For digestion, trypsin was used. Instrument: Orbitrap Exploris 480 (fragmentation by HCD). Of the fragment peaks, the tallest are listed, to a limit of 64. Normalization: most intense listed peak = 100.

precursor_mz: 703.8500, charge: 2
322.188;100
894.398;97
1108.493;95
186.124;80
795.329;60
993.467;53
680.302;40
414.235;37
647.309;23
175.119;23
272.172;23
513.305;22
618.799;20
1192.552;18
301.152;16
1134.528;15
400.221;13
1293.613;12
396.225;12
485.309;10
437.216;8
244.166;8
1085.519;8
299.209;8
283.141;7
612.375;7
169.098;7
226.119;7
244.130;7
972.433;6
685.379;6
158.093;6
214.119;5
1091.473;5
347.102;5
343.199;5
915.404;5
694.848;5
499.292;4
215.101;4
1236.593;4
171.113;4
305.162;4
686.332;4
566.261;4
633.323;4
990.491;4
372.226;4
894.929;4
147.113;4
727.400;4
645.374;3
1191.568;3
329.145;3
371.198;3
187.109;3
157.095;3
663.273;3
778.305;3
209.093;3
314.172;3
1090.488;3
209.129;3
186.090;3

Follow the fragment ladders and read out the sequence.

The 2+ precursor at m/z 703.8500 corresponds to a neutral mass of 1405.685 Da.

Reading from the C-terminal end, the y series starts at water plus a proton (19.018):
y1 175.119: +156.101 = R
y2 322.188: +147.069 = F
y3 437.216: +115.028 = D
y4 566.261: +129.045 = E
y5 680.302: +114.041 = N
y6 795.329: +115.027 = perhaps D
y7 894.398: +99.069 = V
y8 993.467: +99.069 = V
y9 1108.493: +115.026 = D
y10 1236.593: +128.100 = K
y11 1293.613: +57.020 = G
Subtract the last y ion from the whole peptide (MH+): 113.08 = L/I

b-ion ladder, read starting at the N-terminus, from a single proton (1.007):
b2 171.113: +170.106 = a gap, perhaps A + V, or G + L/I
b3 299.209: +128.096 = K
b4 414.235: +115.026 = D
b5 513.305: +99.070 = V
b6 612.375: +99.070 = V
b7 727.400: +115.025 = perhaps D
b ion 1085.519: +358.119 = a gap of unknown composition
Beyond the last b ion, up to the whole peptide (MH+, less water): 303.16 = a gap, perhaps F + R

What the steps support is LGKDVV{115.025}NEDFR; they leave the rest open. I and L are not distinguished.

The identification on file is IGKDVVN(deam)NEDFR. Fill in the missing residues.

- N(deam): calculated 115.027, observed 115.025
Peptide mass: 1405.684 Da (calculated).

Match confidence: high, 99%
Fragment annotation:
y1-NH3 158.09
b2 171.11
y1 175.12
internal GK 186.12
internal DV-CO 187.11
internal DV 215.10
internal KD 244.13
b3 299.21
internal GKD 301.15
y2-NH3 305.16
internal DVV 314.17
y2 322.19
internal VN(deam)N 329.15
internal KDV 343.20
b4-H2O 396.23
internal GKDV 400.22
b4 414.24
y3 437.22
a5 485.31
b5 513.31
y4 566.26
b6 612.38
y10 2+ 618.80
y11 2+ 647.31
y5-NH3 663.27
y5 680.30
p-H2O 2+ 694.85
b7 727.40
y6-NH3 778.31
y6 795.33
y7 894.40
y8 993.47
b10 1085.52
y9-H2O 1090.49
y9-NH3 1091.47
y9 1108.49
y10 1236.59
y11 1293.61